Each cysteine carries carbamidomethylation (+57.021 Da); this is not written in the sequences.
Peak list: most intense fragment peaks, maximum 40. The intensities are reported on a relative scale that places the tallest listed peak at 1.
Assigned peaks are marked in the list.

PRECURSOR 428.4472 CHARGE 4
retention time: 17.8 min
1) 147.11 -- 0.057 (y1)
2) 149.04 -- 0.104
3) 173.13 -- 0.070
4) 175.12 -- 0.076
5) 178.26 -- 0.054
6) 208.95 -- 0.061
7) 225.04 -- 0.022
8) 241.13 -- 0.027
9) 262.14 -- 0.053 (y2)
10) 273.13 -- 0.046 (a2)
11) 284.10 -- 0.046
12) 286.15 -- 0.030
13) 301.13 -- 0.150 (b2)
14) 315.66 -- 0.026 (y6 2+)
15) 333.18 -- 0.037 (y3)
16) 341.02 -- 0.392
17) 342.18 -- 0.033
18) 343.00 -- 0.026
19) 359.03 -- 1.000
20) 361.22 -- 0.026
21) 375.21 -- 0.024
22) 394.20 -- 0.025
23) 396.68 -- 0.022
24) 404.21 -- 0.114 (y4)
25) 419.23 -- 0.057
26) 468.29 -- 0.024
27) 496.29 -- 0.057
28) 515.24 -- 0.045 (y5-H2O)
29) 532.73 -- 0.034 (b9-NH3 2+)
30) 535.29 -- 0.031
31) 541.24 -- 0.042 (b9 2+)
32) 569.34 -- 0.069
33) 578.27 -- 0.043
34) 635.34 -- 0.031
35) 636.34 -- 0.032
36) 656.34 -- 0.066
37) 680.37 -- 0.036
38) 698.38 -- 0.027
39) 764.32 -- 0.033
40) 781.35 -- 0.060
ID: YHPDKNPDNPEAADK
Certainty: 90%
Mods: none
Chemical formula: C73H107N21O27
Matched intensity: 19%
Cleavages seen: 6 of 14
Source protein: DnaJ homolog subfamily C member 5 (DNAJC5, A0A8I5NWX5)
Residues: 12-26
Order taken from the database: Y1-H2, P3-N9, P10-E11

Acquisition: Experimental condition: organism: Papio (baboon). Peptides were generated by digestion with trypsin. Measured on Orbitrap Fusion Lumos (HCD).